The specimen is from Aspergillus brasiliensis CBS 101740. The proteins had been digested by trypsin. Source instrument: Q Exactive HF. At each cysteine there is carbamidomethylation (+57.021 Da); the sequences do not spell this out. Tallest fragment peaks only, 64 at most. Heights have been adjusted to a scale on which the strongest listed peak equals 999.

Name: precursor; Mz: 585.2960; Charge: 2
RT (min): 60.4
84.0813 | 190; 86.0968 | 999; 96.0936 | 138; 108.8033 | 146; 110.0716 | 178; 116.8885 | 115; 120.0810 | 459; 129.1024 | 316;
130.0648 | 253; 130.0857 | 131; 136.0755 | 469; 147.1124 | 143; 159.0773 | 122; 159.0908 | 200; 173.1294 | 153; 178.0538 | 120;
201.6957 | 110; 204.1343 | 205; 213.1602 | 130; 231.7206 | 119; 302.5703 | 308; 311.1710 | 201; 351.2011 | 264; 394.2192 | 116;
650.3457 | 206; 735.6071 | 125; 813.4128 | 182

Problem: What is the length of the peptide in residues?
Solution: It has 11 residues.

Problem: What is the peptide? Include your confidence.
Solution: EGGLYAEVFGK
How sure: secure

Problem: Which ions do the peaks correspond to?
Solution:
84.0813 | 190 immonium K-NH3; 86.0968 | 999 immonium L/I; 96.0936 | 138 none; 108.8033 | 146 none; 110.0716 | 178 none; 116.8885 | 115 none; 120.0810 | 459 immonium F; 129.1024 | 316 y1-H2O;
130.0648 | 253 none; 130.0857 | 131 y1-NH3; 136.0755 | 469 immonium Y; 147.1124 | 143 y1; 159.0773 | 122 a2; 159.0908 | 200 none; 173.1294 | 153 none; 178.0538 | 120 none;
201.6957 | 110 none; 204.1343 | 205 y2; 213.1602 | 130 none; 231.7206 | 119 none; 302.5703 | 308 none; 311.1710 | 201 none; 351.2011 | 264 y3; 394.2192 | 116 none;
650.3457 | 206 y6; 735.6071 | 125 none; 813.4128 | 182 y7

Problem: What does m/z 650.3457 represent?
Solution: What appears at m/z 650.3457 is y6, namely the last 6 residues (AEVFGK), charge 1+.

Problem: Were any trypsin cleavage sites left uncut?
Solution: Missed cleavages: none.